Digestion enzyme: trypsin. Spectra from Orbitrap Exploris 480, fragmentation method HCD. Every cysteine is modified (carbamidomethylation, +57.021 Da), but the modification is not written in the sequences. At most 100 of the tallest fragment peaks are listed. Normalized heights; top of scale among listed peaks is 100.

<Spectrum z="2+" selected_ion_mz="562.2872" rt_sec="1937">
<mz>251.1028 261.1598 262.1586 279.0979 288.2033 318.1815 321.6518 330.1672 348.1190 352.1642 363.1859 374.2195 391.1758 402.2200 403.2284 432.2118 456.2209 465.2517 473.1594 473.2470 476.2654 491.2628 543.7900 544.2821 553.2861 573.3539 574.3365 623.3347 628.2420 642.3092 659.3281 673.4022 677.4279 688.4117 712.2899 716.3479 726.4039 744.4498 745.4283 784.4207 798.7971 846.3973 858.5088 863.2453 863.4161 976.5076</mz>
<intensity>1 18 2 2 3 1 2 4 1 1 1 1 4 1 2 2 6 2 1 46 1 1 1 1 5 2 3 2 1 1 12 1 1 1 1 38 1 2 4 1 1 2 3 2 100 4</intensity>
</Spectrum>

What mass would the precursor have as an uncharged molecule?
1122.560 Da, where the mass equals 2 times (m/z − 1.00728).

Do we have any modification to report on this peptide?
Negative.

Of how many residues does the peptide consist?
9 residues long.

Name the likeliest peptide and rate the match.
FIFGWPNSR, probability 99%

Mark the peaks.
863.4161: y7
473.2470: y4
716.3479: y6
261.1598: b2
659.3281: y5
456.2209: y4-NH3
553.2861: parent-H2O++
391.1758: FGW internal
330.1672: y5++
976.5076: y8
846.3973: y7-NH3
321.6518: y5-NH3++
465.2517: b4
432.2118: y7++
318.1815: IFG internal

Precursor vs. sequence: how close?
By calculation the m/z is 562.2878, which means an error of -1.1 ppm.

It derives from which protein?
Acetyl-CoA carboxylase carboxyltransferase (accB, Q1DG59), residues 433 to 441.

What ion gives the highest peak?
The peak at m/z 863.4161 belongs to y7, i.e. the last 7 residues (FGWPNSR), charge 1+.